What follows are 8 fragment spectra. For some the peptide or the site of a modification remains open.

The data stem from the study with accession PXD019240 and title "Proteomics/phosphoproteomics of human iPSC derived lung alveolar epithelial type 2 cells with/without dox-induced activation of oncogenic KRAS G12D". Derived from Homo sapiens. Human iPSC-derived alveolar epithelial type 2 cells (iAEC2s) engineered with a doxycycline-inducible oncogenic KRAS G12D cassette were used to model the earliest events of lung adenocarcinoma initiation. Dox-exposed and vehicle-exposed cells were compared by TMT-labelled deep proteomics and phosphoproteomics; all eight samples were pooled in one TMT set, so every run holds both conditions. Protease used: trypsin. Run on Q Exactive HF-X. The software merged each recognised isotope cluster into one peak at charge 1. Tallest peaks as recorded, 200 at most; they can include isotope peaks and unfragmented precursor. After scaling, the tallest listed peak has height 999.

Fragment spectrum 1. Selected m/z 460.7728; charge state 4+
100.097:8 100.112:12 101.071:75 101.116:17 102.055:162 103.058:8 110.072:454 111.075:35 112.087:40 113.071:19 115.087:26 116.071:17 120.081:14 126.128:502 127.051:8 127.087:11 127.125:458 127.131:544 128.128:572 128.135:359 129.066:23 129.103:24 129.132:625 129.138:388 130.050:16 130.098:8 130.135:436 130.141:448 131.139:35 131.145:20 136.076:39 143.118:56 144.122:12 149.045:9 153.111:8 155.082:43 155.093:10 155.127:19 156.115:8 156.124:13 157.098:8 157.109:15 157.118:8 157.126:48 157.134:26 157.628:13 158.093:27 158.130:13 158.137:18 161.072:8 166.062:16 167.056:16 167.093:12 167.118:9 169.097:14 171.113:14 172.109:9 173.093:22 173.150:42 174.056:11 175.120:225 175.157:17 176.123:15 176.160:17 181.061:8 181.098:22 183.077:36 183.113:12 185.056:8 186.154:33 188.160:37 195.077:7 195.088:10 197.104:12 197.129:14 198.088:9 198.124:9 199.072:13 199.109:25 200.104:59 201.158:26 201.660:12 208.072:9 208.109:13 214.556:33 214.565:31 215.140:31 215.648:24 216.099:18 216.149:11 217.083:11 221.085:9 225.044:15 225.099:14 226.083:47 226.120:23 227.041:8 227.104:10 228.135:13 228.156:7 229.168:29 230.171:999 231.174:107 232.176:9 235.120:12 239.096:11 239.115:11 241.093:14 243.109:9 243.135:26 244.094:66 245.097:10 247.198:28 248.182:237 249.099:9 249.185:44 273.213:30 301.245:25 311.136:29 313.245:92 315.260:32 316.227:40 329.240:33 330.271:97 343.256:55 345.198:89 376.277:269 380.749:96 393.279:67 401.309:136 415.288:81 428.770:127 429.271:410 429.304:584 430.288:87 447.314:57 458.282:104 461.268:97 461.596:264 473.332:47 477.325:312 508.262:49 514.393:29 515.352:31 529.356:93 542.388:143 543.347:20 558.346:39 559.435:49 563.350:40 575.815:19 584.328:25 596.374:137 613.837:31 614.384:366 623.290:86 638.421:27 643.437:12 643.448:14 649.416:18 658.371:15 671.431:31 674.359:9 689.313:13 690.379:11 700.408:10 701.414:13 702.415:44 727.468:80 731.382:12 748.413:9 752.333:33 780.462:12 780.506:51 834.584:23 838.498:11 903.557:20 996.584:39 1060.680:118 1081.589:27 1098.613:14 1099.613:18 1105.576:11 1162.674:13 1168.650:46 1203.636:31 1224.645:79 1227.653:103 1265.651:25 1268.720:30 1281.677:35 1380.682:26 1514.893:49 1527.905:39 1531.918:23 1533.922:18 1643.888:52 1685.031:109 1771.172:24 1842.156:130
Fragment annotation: y(1) 376.277; y(2) 477.325; y(3) 614.384; y(4) 727.468; y(7) 1098.613; b(2) 429.304; b(3) 542.388; b(4) 671.431; y(3)-H2O 596.374; y(5)-H2O 838.498; y(7)-NH3 1081.589; y(9)-NH3 1281.677; a(1) 330.271; a(2) 401.309; a(3) 514.393; a(4) 643.437; immonium Q 101.071; immonium E 102.055; immonium H 110.072; intact tag 230.171; tag reporter 126.128; tag reporter 127.125; tag reporter 127.131; tag reporter 128.128; tag reporter 128.135; tag reporter 129.132; tag reporter 129.138; tag reporter 130.135; tag reporter 130.141; tag reporter 131.139; tag reporter 131.145; immonium E iso1 103.058; immonium H iso1 111.075; intact tag iso1 231.174; intact tag iso2 232.176; y(7) iso1 1099.613
Interpretation: K(+229.16)ALEAQNEIHTK(+229.16) (fairly high, 95%)
Elemental formula: C75[13C]8H140N20[15N]2O24
Source protein: Unconventional myosin-Vc (MYO5C, Q9NQX4)
Position in protein: 1262-1273
Species: Homo sapiens
Observed mass: 1839.062 Da

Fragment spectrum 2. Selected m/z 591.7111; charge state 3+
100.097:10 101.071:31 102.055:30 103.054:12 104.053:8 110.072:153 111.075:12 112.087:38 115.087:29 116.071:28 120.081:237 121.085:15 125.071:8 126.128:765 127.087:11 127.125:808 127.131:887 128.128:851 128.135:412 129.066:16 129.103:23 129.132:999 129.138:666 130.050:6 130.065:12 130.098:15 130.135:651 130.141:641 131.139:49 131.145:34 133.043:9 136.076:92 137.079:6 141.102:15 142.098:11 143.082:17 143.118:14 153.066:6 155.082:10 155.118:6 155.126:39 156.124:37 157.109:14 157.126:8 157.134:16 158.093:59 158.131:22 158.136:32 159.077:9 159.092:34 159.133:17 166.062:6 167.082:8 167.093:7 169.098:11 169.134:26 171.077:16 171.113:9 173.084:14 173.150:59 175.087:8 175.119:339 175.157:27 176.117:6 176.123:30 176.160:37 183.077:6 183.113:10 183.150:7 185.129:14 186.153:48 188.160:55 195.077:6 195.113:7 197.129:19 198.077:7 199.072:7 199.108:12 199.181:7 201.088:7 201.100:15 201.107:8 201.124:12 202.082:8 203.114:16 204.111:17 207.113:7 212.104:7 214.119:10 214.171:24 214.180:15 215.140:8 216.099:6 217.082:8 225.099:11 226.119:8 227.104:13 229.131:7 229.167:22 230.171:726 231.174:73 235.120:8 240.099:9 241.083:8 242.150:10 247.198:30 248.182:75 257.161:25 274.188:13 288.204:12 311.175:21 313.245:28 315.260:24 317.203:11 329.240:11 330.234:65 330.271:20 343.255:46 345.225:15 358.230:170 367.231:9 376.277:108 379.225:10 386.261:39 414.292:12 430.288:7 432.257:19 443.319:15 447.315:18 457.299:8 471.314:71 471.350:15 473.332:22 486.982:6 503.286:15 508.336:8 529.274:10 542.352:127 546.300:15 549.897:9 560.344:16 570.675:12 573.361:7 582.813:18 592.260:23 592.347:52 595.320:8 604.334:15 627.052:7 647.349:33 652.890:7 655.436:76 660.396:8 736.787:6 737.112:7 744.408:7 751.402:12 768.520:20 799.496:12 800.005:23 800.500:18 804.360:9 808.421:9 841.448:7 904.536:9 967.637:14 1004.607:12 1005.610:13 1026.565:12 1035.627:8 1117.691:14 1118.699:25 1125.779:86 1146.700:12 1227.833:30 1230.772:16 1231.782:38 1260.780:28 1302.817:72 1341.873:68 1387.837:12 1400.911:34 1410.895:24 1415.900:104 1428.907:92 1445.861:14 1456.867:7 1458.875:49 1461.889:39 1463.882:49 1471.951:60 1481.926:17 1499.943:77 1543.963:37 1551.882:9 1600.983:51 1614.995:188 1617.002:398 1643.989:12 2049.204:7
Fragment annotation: y(1) 175.119; y(2) 274.188; y(3) 345.225; y(4) 432.257; y(5) 546.300; y(6) 647.349; y(7) 1004.607; y(8) 1117.691; y(9) 1230.772; b(1) 358.230; b(2) 471.314; b(3) 542.352; b(4) 655.436; b(5) 768.520; b(6) 1125.779; y(1)-H2O 157.109; y(1)-NH3 158.093; y(2)-NH3 257.161; y(5)-NH3 529.274; b(10)-NH3 1481.926; a(1) 330.234; a(2) 443.319; internal K(+229.16)TN 573.361; immonium Q 101.071; immonium R-NH3 112.087; intact tag 230.171; tag reporter 126.128; tag reporter 127.125; tag reporter 127.131; tag reporter 128.128; tag reporter 128.135; tag reporter 129.132; tag reporter 129.138; tag reporter 130.135; tag reporter 130.141; tag reporter 131.139; tag reporter 131.145; y(1) iso1 176.123; intact tag iso1 231.174; y(7) iso1 1005.610; y(8) iso1 1118.699; y(9) iso1 1231.782
Interpretation: (+229.16)-QLALLK(+229.16)TNSAVR picked at isotope +1 (high, 99%)
Elemental formula: C73[13C]8H144N20[15N]2O21
Source protein: Eukaryotic translation initiation factor 3 subunit I (EIF3I, Q13347)
Position in protein: 86-97
Species: Homo sapiens
Observed mass: 1772.111 Da (M+1 peak)

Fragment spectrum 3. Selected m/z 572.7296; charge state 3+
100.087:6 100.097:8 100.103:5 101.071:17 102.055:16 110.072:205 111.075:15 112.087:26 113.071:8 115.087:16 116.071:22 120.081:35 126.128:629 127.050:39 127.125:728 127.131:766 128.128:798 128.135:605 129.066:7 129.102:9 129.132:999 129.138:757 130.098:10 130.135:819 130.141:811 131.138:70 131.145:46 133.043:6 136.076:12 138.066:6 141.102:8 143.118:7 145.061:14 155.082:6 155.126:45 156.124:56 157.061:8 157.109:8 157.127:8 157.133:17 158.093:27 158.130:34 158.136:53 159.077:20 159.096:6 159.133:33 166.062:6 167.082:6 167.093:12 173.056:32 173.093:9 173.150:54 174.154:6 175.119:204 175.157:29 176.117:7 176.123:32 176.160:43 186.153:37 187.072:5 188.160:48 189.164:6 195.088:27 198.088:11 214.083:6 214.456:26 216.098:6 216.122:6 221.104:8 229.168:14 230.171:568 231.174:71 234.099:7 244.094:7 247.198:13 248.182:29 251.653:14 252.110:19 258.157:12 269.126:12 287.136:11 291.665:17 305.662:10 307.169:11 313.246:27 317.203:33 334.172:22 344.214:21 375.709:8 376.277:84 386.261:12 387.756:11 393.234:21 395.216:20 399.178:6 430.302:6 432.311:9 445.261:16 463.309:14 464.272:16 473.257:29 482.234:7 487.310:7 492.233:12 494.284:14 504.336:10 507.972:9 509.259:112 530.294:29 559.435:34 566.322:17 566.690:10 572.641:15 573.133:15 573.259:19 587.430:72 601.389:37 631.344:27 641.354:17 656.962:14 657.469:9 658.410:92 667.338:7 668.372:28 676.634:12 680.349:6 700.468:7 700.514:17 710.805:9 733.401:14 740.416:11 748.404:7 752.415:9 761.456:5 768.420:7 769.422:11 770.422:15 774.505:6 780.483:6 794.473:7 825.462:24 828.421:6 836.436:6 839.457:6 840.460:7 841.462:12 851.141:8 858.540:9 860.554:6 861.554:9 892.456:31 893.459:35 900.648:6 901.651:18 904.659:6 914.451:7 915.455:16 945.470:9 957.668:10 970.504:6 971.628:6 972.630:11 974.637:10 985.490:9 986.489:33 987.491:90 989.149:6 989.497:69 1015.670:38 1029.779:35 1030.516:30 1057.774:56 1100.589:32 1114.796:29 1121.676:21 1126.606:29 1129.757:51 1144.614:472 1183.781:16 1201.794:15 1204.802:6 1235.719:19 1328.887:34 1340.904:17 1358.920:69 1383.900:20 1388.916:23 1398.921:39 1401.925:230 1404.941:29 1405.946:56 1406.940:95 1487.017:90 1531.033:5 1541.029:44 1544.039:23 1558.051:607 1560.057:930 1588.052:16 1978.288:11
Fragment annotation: y(1) 376.277; y(2) 504.336; y(3) 601.389; y(4) 658.410; y(5) 1015.670; b(1) 587.430; b(2) 700.514; b(3) 1057.774; b(4) 1114.796; y(2)-NH3 487.310; a(1) 559.435; a(3) 1029.779; immonium Q 101.071; intact tag 230.171; tag reporter 126.128; tag reporter 127.125; tag reporter 127.131; tag reporter 128.128; tag reporter 128.135; tag reporter 129.132; tag reporter 129.138; tag reporter 130.135; tag reporter 130.141; tag reporter 131.138; tag reporter 131.145; intact tag iso1 231.174
Interpretation: (+229.16)-K(+229.16)LK(+229.16)GPQK(+229.16) picked at isotope +1 (low, 60%)
Observed mass: 1715.167 Da (M+1 peak)

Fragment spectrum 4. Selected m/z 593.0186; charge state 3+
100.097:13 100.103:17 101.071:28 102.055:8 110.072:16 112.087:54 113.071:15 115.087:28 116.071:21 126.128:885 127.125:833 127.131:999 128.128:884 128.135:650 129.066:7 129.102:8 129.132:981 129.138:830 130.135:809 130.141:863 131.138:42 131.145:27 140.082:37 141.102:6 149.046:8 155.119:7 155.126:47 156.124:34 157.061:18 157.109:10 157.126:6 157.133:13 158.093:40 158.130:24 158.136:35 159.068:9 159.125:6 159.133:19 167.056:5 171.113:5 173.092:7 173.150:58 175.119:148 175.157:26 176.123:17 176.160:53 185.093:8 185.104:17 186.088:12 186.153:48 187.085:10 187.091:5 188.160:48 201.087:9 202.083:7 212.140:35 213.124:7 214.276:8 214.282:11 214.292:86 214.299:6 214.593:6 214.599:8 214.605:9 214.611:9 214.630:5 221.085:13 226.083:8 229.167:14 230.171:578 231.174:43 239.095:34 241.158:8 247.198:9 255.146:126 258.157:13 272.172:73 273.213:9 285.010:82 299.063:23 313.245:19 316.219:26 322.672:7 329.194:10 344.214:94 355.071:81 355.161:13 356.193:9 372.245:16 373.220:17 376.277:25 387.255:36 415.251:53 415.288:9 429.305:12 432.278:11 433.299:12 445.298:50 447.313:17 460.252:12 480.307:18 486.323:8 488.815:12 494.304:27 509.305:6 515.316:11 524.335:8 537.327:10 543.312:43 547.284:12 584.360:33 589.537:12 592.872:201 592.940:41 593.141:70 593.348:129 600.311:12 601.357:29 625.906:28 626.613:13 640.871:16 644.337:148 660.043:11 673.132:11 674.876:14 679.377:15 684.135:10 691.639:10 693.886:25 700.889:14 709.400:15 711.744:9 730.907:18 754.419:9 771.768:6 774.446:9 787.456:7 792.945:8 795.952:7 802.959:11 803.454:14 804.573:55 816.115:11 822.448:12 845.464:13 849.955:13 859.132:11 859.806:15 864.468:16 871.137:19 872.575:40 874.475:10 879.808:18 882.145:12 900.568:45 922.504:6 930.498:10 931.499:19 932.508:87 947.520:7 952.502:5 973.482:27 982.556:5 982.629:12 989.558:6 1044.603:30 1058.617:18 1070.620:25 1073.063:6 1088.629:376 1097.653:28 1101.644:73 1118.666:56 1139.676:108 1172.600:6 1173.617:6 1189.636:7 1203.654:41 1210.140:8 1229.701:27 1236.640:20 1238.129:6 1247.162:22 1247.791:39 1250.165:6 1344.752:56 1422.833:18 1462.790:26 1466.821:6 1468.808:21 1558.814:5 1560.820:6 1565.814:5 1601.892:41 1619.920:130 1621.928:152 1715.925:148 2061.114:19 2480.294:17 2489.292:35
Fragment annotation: y(1) 376.277; y(2) 433.299; b(1) 344.214; b(2) 415.251; b(3) 543.312; b(4) 900.568; b(5)++ 494.304; b(6) 1101.644; b(7) 1229.701; b(9)++ 700.889; y(2)-H2O 415.288; a(1) 316.219; a(2) 387.255; a(3) 515.316; a(4) 872.575; immonium Q 101.071; intact tag 230.171; tag reporter 126.128; tag reporter 127.125; tag reporter 127.131; tag reporter 128.128; tag reporter 128.135; tag reporter 129.132; tag reporter 129.138; tag reporter 130.135; tag reporter 130.141; tag reporter 131.138; tag reporter 131.145; intact tag iso1 231.174
Interpretation: (+229.16)-NAQK(+229.16)SNQNGK(+229.16) picked at isotope +1 (fairly high, 90%)
Elemental formula: C66[13C]12H133N20[15N]3O23
Source protein: Nucleophosmin (NPM1, P06748)
Position in protein: 203-212
Species: Homo sapiens
Observed mass: 1776.034 Da (M+1 peak)

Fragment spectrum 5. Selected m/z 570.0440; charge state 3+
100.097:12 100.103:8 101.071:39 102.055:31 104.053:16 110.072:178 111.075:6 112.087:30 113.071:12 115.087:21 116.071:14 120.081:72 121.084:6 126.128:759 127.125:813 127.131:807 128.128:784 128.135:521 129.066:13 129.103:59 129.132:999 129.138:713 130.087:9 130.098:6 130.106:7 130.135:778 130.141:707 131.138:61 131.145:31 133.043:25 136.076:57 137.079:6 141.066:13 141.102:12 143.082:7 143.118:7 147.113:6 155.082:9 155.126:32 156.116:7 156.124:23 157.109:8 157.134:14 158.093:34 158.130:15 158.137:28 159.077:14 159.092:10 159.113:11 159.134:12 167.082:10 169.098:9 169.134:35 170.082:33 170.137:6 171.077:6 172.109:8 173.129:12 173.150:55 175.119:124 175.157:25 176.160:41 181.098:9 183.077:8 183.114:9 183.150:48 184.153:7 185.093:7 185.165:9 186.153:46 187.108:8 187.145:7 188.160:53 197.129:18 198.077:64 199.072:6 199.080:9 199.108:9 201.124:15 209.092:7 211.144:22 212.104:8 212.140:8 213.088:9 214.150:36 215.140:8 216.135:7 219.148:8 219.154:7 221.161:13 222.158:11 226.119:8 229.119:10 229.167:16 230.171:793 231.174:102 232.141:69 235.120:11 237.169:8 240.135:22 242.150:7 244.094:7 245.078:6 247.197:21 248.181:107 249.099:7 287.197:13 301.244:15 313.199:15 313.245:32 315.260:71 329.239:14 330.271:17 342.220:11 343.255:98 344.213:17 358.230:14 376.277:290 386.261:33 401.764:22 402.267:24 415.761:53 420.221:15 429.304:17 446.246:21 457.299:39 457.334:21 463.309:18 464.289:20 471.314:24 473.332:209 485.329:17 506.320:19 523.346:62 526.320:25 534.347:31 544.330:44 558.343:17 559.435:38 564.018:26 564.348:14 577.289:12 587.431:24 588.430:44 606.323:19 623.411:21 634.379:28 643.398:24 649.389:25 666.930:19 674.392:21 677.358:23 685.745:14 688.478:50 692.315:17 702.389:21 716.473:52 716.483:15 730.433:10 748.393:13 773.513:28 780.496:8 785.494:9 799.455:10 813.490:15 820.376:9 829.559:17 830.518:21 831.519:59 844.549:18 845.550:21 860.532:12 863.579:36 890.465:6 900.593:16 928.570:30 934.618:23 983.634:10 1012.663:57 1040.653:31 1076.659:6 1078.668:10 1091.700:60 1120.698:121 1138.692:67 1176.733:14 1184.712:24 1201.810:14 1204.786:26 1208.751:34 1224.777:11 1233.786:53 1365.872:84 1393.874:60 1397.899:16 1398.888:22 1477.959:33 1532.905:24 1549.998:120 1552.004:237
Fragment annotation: y(1) 376.277; y(3) 588.430; y(4) 716.483; y(5) 773.513; y(6) 844.549; y(7) 1201.810; b(1) 343.255; b(2) 506.320; b(3) 863.579; b(4) 934.618; y(2)-H2O 457.334; a(1) 315.260; immonium Q 101.071; immonium Y 136.076; intact tag 230.171; tag reporter 126.128; tag reporter 127.125; tag reporter 127.131; tag reporter 128.128; tag reporter 128.135; tag reporter 129.132; tag reporter 129.138; tag reporter 130.135; tag reporter 130.141; tag reporter 131.138; tag reporter 131.145; immonium Y iso1 137.079; intact tag iso1 231.174; y(6) iso1 845.550
Interpretation: (+229.16)-IYK(+229.16)AGQLVK(+229.16) picked at isotope +1 (fairly high, 90%)
Elemental formula: C72[13C]12H142N15[15N]3O18
Source protein: Structural maintenance of chromosomes flexible hinge domain-containing protein 1 (SMCHD1, A6NHR9)
Position in protein: 608-616
Species: Homo sapiens
Observed mass: 1707.110 Da (M+1 peak)

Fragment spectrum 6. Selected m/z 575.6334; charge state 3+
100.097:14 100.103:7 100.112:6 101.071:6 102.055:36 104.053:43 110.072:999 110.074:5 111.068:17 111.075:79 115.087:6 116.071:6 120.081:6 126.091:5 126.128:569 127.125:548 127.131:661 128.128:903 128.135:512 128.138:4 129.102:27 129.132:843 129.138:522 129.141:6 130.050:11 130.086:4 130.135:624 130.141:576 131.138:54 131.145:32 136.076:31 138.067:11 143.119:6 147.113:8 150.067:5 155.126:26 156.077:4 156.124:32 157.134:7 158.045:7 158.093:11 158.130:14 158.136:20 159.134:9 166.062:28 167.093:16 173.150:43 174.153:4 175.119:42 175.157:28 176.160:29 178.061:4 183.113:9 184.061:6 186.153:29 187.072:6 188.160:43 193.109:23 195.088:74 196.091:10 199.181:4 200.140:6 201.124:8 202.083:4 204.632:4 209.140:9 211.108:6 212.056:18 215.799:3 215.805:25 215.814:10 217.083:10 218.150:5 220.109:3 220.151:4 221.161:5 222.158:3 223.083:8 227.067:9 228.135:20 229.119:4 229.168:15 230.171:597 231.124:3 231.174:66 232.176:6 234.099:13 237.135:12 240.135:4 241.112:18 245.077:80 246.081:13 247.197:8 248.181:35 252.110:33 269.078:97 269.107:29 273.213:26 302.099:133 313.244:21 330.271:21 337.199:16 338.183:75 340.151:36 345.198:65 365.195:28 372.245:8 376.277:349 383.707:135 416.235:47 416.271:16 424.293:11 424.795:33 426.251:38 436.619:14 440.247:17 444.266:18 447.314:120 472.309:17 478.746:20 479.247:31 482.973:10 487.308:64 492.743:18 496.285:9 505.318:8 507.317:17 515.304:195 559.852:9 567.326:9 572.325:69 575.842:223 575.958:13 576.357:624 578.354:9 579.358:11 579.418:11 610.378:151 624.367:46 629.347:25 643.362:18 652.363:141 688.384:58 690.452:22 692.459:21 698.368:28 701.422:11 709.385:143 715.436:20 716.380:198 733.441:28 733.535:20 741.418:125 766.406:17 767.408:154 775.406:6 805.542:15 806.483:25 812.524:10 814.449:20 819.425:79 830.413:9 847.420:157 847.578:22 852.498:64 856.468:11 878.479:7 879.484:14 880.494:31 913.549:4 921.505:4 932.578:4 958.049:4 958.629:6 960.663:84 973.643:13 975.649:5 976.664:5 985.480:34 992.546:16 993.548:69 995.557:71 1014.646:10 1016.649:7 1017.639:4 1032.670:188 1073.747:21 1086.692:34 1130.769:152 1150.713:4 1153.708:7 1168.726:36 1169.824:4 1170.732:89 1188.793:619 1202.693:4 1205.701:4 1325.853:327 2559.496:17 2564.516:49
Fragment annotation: y(1) 376.277; y(2) 447.314; y(3) 610.378; y(4) 741.418; y(5) 878.479; b(2) 515.304; b(3) 572.325; b(4) 629.347; b(5) 716.380; b(6) 847.420; b(7)++ 492.743; b(5)-H2O 698.368; a(2) 487.308; a(5) 688.384; a(6) 819.425; internal GGS 202.083; immonium M 104.053; immonium H 110.072; immonium Y 136.076; intact tag 230.171; tag reporter 126.128; tag reporter 127.125; tag reporter 127.131; tag reporter 128.128; tag reporter 128.135; tag reporter 128.138; tag reporter 129.132; tag reporter 129.138; tag reporter 129.141; tag reporter 130.135; tag reporter 130.141; tag reporter 131.138; tag reporter 131.145; immonium H iso1 111.075; intact tag iso1 231.174; intact tag iso2 232.176
Interpretation: (+229.16)-GK(+100.02)GGSMHMYAK(+229.16) (fairly high, 90%)
Elemental formula: C69[13C]8H123N17[15N]2O21S2
Source protein: Pyruvate dehydrogenase E1 component subunit alpha, somatic form, mitochondrial (PDHA1, P08559)
Position in protein: 148-158
Species: Homo sapiens
Observed mass: 1723.878 Da

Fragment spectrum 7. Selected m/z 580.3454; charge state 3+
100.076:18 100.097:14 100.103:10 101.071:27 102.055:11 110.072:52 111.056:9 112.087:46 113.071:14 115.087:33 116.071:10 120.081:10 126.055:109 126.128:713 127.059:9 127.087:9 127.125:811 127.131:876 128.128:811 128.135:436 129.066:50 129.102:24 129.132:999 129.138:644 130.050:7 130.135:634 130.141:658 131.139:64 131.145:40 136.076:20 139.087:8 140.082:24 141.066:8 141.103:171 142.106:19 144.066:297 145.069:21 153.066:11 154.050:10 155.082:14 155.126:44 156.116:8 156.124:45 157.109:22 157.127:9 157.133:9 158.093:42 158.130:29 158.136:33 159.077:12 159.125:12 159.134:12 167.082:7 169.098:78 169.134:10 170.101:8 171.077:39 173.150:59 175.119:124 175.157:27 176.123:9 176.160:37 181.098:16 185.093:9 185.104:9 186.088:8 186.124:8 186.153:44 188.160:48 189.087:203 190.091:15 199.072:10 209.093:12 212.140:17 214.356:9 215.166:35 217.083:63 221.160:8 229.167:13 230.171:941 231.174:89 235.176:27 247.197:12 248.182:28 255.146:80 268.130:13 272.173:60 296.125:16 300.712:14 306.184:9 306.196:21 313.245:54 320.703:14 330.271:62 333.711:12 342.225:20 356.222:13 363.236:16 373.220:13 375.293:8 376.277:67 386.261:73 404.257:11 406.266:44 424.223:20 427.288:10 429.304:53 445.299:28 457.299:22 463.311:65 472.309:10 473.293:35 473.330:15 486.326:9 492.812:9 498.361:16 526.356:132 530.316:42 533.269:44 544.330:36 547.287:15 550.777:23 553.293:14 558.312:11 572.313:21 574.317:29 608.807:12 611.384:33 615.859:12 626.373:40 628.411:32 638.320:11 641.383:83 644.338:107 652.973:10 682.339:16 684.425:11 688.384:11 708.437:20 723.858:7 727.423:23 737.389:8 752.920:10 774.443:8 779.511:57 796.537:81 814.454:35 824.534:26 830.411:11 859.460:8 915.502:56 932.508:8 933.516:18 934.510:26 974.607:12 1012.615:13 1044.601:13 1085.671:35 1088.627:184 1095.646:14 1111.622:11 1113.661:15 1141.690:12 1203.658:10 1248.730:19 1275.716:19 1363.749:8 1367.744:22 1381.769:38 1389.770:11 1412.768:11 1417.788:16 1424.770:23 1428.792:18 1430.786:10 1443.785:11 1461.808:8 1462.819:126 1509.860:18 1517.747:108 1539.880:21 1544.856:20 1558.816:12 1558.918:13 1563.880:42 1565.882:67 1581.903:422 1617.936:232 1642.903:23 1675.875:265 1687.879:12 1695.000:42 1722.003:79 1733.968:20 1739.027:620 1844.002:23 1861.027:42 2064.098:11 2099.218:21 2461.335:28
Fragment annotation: y(1) 376.277; y(2) 463.311; y(3) 626.373; y(4) 727.423; y(5) 814.454; y(6) 915.502; y(8) 1111.622; b(3) 628.411; b(4)++ 363.236; b(5) 824.534; b(7) 1012.615; b(8) 1113.661; b(10) 1363.749; y(2)-H2O 445.299; b(3)-NH3 611.384; b(3)-NH3++ 306.196; b(4)-NH3 708.437; b(5)-NH3++ 404.257; b(8)-H2O 1095.646; a(5) 796.537; a(8) 1085.671; parent 1739.027; immonium R-NH3 112.087; immonium Y 136.076; intact tag 230.171; tag reporter 126.128; tag reporter 127.125; tag reporter 127.131; tag reporter 128.128; tag reporter 128.135; tag reporter 129.132; tag reporter 129.138; tag reporter 130.135; tag reporter 130.141; tag reporter 131.139; tag reporter 131.145; intact tag iso1 231.174
Interpretation: RK(+229.16)NPVTSTYSK(+229.16) (fairly high, 90%)
Elemental formula: C71[13C]8H133N19[15N]2O22
Source protein: 5'-AMP-activated protein kinase catalytic subunit alpha-1 (PRKAA1, Q13131)
Position in protein: 447-457
Species: Homo sapiens
Observed mass: 1738.014 Da

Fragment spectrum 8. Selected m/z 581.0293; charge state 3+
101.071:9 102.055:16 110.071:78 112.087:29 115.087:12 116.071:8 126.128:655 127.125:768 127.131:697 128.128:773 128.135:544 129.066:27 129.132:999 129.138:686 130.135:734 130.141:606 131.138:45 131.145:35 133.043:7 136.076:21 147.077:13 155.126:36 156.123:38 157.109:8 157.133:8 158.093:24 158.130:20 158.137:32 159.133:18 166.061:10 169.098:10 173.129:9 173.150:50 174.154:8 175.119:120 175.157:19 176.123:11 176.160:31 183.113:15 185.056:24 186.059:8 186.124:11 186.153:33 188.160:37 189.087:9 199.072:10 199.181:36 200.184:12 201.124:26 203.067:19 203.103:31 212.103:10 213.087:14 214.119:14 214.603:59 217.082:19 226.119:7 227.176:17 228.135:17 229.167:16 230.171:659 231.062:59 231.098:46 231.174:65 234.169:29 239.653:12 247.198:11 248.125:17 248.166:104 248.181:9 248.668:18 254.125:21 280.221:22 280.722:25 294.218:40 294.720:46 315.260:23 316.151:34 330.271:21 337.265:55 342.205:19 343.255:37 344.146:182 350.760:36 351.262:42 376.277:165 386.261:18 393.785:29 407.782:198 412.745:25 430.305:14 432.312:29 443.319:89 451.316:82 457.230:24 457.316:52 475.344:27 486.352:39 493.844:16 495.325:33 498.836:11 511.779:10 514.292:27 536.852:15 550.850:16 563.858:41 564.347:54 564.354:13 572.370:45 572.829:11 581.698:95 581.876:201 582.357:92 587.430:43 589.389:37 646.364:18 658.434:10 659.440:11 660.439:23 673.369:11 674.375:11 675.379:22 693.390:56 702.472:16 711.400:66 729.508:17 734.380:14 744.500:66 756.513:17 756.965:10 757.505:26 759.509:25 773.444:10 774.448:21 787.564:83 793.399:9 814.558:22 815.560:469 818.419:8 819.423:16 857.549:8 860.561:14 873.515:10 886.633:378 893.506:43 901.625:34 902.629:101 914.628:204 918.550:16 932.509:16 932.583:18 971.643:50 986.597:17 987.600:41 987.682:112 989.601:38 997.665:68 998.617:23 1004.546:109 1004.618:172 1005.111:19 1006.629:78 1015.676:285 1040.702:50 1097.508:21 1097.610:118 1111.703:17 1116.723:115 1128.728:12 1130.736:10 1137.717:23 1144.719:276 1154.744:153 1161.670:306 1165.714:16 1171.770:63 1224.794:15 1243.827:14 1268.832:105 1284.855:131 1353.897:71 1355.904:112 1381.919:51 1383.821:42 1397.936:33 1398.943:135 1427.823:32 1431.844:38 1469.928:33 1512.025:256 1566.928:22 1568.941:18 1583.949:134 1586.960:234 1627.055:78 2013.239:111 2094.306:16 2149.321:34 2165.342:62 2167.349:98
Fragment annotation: y(1) 376.277; y(4) 901.625; y(4)++ 451.316; y(6) 1171.770; y(7) 1284.855; y(8) 1397.936; b(2) 231.062; b(3) 344.146; b(4) 457.230; y(5)-NH3 1040.702; y(6)-NH3 1154.744; a(2) 203.067; a(3) 316.151; immonium R-NH3 112.087; intact tag 230.171; tag reporter 126.128; tag reporter 127.125; tag reporter 127.131; tag reporter 128.128; tag reporter 128.135; tag reporter 129.132; tag reporter 129.138; tag reporter 130.135; tag reporter 130.141; tag reporter 131.138; tag reporter 131.145; intact tag iso1 231.174
Interpretation: DDILINRPAK(+229.16)K(+229.16) (medium, 75%)
Observed mass: 1740.066 Da